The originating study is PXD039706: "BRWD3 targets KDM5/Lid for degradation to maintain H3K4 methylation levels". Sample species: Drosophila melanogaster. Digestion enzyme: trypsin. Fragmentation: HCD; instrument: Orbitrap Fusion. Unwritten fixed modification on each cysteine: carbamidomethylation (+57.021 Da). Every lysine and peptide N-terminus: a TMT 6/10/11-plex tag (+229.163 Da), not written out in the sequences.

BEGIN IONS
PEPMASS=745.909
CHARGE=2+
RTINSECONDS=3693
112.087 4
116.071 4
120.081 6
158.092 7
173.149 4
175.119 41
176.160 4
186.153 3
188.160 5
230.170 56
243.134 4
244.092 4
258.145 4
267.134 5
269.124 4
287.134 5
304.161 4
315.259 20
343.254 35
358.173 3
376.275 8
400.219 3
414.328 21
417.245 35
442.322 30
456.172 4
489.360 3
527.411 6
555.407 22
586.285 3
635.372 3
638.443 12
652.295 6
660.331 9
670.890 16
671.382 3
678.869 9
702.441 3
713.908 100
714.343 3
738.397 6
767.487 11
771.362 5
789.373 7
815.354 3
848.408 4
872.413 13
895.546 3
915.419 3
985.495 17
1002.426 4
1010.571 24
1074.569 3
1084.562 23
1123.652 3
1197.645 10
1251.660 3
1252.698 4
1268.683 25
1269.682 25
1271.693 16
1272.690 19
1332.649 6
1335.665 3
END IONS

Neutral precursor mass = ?
That works out to 1489.803 Da: (m/z − 1.00728) × 2.

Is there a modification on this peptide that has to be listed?
Yes (oxidation on M4).

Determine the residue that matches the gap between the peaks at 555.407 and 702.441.
The step is 147.034; methionine (M) with oxidation has residue mass 147.035 and matches it.

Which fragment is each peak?
713.908 = precursor-64^2 | 230.170 = cleaved tag | 175.119 = y1 | 417.245 = y3 | 343.254 = b1 | 442.322 = b2 | 1010.571 = b7-64 | 1084.562 = y9-64 | 555.407 = b3 | 414.328 = a2 | 315.259 = a1 | 985.495 = y8-64 | 872.413 = y7-64 | 638.443 = b4-64 | 767.487 = b5-64 | 660.331 = y5 | 789.373 = y6 | 158.092 = y1-17 | 527.411 = a3 | 287.134 = y2-17 | 771.362 = y6-18 | 112.087 = immonium R-17 | 304.161 = y2 | 1252.698 = b9-64 | 400.219 = y3-17 | 895.546 = b6-64 | 702.441 = b4 | 1074.569 = b7 | 1123.652 = b8-64

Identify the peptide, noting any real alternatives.
1) LVLM[Oxidation]EQDLER 99%